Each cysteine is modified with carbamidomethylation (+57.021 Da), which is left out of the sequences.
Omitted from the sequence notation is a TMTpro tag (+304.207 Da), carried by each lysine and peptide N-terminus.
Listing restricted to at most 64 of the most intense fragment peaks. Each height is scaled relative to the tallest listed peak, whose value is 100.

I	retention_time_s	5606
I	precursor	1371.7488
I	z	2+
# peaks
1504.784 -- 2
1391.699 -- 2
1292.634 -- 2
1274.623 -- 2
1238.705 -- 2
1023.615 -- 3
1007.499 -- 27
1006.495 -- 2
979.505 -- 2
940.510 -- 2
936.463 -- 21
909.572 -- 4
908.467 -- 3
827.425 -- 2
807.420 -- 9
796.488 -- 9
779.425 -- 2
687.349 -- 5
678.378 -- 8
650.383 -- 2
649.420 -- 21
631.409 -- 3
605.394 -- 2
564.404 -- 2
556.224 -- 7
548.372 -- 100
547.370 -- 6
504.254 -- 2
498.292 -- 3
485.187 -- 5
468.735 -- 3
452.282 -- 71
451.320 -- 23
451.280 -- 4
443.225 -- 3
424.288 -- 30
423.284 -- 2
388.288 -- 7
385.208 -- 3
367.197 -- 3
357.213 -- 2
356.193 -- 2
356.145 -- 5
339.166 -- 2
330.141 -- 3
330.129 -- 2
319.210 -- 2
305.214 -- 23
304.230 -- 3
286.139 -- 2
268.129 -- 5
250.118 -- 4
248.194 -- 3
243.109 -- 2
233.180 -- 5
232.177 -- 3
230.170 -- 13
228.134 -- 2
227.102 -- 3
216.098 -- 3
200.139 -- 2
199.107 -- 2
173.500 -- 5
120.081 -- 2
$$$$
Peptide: FPEEEAPSTVLSQNLFTPK, 0.99
Mods: only the fixed ones
Monoisotopic mass: 2741.4773 Da
Mass error: +2.1 ppm
From protein: Dolichyl-diphosphooligosaccharide--protein glycosyltransferase subunit 2 (Rpn2, P25235)
Position in protein: 505-523
Species: Rattus norvegicus
Annotated peaks:
120.081: imm. F
199.107: internal-TP
200.139: internal-NL-CO
216.098: internal-SQ
227.102: internal-PE
228.134: internal-NL
243.109: internal-QN
268.129: internal-PST-H2O
286.139: internal-PST
305.214: tag ion
330.129: internal-EEA
330.141: internal-SQN
356.145: internal-PEE
356.193: internal-QNL
385.208: internal-PSTV
424.288: a1+
443.225: internal-LSQN
451.320: y1+
452.282: b1+
485.187: internal-PEEE
498.292: internal-PSTVL
548.372: y2+
556.224: internal-PEEEA
631.409: y3-H2O+
649.420: y3+
650.383: a3+
678.378: b3+
779.425: a4+
796.488: y4+
807.420: b4+
908.467: a5+
909.572: y5+
936.463: b5+
979.505: a6+
1007.499: b6+
1023.615: y6+
1238.705: y8+
1274.623: b9-H2O+
1292.634: b9+
1391.699: b10+
1504.784: b11+

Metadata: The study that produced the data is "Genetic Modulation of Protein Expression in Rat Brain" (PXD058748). Taxon: Rattus norvegicus. Sample conditions: material: whole brain. The sample was digested using trypsin. How were the spectra acquired? On Orbitrap Fusion, using HCD.